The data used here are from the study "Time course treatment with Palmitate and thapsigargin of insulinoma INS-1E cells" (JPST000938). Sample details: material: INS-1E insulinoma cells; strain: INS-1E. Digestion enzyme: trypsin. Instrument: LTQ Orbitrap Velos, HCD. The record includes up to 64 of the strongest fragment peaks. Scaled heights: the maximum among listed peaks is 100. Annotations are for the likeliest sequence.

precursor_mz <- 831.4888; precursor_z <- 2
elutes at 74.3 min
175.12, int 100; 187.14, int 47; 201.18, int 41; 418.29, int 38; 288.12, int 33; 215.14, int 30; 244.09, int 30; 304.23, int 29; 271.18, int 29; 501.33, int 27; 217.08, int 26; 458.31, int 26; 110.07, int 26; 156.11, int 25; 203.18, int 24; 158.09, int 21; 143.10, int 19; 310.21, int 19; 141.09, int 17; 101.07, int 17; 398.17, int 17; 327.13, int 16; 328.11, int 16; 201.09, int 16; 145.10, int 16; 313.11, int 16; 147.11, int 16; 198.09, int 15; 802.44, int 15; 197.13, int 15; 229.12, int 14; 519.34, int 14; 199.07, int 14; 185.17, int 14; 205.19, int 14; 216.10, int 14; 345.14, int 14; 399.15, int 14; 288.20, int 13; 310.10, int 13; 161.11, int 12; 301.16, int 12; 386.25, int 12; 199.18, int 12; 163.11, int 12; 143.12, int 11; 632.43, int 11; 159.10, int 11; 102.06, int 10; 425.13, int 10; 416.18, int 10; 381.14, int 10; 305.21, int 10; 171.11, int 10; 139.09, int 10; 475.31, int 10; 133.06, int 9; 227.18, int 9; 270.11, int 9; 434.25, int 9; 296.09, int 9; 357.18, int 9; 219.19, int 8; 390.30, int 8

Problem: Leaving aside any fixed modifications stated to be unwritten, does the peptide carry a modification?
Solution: Modified: yes (an iTRAQ 8-plex tag on the N-terminus).

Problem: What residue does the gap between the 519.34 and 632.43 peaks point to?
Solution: Between the peaks lies a gap of 113.09, matching leucine or isoleucine (L/I), for which the residue mass is 113.08.

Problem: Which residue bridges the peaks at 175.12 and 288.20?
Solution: The distance between the peaks is 113.08, which fits the residue mass of leucine or isoleucine (L/I), 113.08.

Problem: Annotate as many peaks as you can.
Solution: 175.12 is y1+; 288.20 is y2+; 458.31 is y4+; 802.44 is y7+; 418.29 is b1+; 519.34 is b2+; 632.43 is b3+; 158.09 is y1-NH3+; 271.18 is y2-NH3+; 501.33 is b2-H2O+; 390.30 is a1+; 270.11 is internal SEA-H2O; 288.12 is internal SEA; 327.13 is internal QSE-H2O; 345.14 is internal QSE; 357.18 is internal LDQ; 416.18 is internal QSEA; 101.07 is imm. Q; 102.06 is imm. E; 305.21 is whole tag

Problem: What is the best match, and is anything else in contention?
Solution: (itraq8)-LTILDQSEAVIR (0.99)

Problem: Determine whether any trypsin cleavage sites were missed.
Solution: Missed sites: 0.

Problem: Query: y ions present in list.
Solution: y1, y2, y4 and y7.

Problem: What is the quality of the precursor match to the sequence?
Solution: That is an error of -2.2 ppm, since the calculated m/z is 831.4906.